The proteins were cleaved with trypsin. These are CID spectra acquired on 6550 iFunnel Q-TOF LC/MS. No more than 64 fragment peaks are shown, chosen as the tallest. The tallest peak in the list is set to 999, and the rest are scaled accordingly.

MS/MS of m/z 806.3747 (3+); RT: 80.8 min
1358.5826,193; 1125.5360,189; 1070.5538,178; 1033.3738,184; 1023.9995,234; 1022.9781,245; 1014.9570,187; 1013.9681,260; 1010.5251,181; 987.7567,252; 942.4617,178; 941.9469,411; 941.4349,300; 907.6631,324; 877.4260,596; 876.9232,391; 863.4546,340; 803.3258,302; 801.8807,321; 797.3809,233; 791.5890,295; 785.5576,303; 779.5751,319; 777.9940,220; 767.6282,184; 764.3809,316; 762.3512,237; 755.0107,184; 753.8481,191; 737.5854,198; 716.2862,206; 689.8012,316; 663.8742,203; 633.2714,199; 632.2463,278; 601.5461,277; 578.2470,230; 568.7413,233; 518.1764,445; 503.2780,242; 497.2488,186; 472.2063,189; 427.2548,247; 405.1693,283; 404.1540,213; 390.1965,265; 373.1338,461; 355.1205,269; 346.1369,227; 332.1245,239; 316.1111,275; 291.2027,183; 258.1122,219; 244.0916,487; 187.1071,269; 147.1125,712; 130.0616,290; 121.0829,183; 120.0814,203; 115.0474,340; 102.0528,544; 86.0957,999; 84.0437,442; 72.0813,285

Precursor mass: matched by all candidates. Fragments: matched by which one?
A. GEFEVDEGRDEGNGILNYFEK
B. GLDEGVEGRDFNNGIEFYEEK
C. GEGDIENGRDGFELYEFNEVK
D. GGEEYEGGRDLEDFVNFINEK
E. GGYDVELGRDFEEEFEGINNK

Option: D; peptide: GGEEYEGGRDLEDFVNFINEK.

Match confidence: 99%
Identified fragments: 72.0813 -> imm. V, 84.0437 -> imm. E-H2O, 86.0957 -> imm. L/I, 102.0528 -> imm. E, 115.0474 -> b(2), 120.0814 -> imm. F, 147.1125 -> y(1), 244.0916 -> b(3), 316.1111 -> int. GEE, 355.1205 -> b(4)-H2O, 373.1338 -> b(4), 390.1965 -> y(3), 497.2488 -> y(8)-NH3++, 503.2780 -> y(4), 518.1764 -> b(5)-H2O, 764.3809 -> y(6), 863.4546 -> y(7), 876.9232 -> y(15)++, 877.4260 -> y(15)++ 13C, 941.4349 -> y(16)++, 1010.5251 -> y(8), 1013.9681 -> y(17)-H2O++, 1022.9781 -> y(17)++, 1033.3738 -> b(10)-NH3, 1125.5360 -> y(9)